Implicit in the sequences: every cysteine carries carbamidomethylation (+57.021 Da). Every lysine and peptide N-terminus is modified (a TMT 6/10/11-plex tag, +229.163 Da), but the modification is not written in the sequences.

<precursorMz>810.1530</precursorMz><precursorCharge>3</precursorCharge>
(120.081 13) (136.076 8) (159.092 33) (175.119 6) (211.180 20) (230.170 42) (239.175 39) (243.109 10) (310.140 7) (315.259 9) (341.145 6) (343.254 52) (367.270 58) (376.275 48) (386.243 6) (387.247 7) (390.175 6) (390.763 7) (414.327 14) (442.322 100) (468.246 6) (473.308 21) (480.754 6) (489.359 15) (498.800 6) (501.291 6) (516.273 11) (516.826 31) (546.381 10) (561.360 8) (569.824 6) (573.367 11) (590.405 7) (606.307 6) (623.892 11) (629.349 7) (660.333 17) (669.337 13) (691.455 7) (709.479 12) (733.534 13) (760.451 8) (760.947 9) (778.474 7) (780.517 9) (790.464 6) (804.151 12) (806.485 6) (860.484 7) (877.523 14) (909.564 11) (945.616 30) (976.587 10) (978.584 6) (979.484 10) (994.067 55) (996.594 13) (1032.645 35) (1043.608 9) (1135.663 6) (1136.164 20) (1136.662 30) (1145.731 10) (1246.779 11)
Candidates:
1. LVPGLAESWTISPDKK (0.99)
Precursor mass error: +1.1 ppm
Matched intensity: 65%
Cleavages seen: 12 of 15
Neutral mass: 2427.437 Da
Residues the ladder does not order: P3-L5, P13-D14
Peak annotations: b2 (442.322); y2^2 (367.270); y14^2 (994.067); b1 (343.254); y1 (376.275); whole tag (230.170); y5 (1032.645); imm(W) (159.092); y5^2 (516.826); y4 (945.616); y4^2 (473.308); a2 (414.327); y2 (733.534); b8 (996.594); precursor-18^3 (804.151); b5 (709.479); y7 (1246.779); y6^2 (573.367); b7 (909.564); y7^2 (623.892); y6 (1145.731); a1 (315.259); y9^2 M+1 (760.947); b6 (780.517); y15^2 (1043.608); y9^2 (760.451); y11^2 (860.484); internal-PGLAE (468.246); b8-18 (978.584)

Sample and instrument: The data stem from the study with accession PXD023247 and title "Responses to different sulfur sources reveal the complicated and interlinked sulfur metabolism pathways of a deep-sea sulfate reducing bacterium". Organism(s): Oceanidesulfovibrio marinus. Sample conditions: run type: fraction series; strain: CS1; material: cells. Protein digestion was performed with trypsin. Instrument: Q Exactive Plus; fragmentation: HCD.